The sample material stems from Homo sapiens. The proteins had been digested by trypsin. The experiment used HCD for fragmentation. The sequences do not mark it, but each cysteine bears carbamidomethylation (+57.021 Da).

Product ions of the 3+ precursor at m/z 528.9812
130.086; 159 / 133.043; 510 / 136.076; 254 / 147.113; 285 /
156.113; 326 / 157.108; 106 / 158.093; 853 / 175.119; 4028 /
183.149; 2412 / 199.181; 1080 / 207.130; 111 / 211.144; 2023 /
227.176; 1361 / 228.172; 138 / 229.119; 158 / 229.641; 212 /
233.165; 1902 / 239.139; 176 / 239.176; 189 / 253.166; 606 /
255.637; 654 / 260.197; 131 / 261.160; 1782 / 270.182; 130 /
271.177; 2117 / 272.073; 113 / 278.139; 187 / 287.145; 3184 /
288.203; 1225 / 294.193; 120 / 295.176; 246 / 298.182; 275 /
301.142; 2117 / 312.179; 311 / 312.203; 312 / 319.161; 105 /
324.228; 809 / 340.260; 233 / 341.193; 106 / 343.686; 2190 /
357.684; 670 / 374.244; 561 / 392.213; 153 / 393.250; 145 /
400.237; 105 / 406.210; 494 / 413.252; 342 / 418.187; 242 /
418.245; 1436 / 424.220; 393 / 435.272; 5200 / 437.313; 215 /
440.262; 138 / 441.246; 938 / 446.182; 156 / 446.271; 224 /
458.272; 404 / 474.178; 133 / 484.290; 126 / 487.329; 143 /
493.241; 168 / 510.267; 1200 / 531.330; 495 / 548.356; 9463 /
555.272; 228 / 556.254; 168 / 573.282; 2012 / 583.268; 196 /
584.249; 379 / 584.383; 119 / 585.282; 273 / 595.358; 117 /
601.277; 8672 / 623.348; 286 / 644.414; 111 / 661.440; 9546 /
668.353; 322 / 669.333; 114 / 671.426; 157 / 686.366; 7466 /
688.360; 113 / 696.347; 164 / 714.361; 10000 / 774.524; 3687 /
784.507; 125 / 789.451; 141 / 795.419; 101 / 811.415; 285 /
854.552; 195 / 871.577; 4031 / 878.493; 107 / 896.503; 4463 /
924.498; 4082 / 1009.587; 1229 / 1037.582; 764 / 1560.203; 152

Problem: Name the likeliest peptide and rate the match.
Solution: [+42.0106]-LRECLPLIIFLR
Confidence: high, 99%

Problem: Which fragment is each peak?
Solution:
m/z 175.12: y1
m/z 288.20: y2
m/z 435.27: y3
m/z 548.36: y4
m/z 661.44: y5
m/z 774.52: y6
m/z 871.58: y7
m/z 312.20: b2
m/z 441.25: b3
m/z 601.28: b4
m/z 301.14: b4^2
m/z 714.36: b5
m/z 357.68: b5^2
m/z 811.42: b6
m/z 406.21: b6^2
m/z 924.50: b7
m/z 1037.58: b8
m/z 157.11: y1-H2O
m/z 158.09: y1-NH3
m/z 271.18: y2-NH3
m/z 418.25: y3-NH3
m/z 531.33: y4-NH3
m/z 644.41: y5-NH3
m/z 854.55: y7-NH3
m/z 294.19: b2-H2O
m/z 295.18: b2-NH3
m/z 424.22: b3-NH3
m/z 583.27: b4-H2O
m/z 584.25: b4-NH3
m/z 696.35: b5-H2O
m/z 413.25: a3
m/z 573.28: a4
m/z 686.37: a5
m/z 896.50: a7
m/z 1009.59: a8
m/z 183.15: internal LP-CO
m/z 199.18: internal LI-CO
m/z 211.14: internal LP
m/z 227.18: internal LI
m/z 233.17: internal IF-CO
m/z 261.16: internal IF
m/z 324.23: internal LPL
m/z 340.26: internal LII
m/z 374.24: internal IIF
m/z 437.31: internal LPLI
m/z 446.18: internal REC
m/z 487.33: internal LIIF
m/z 584.38: internal PLIIF
m/z 133.04: immonium C(cam)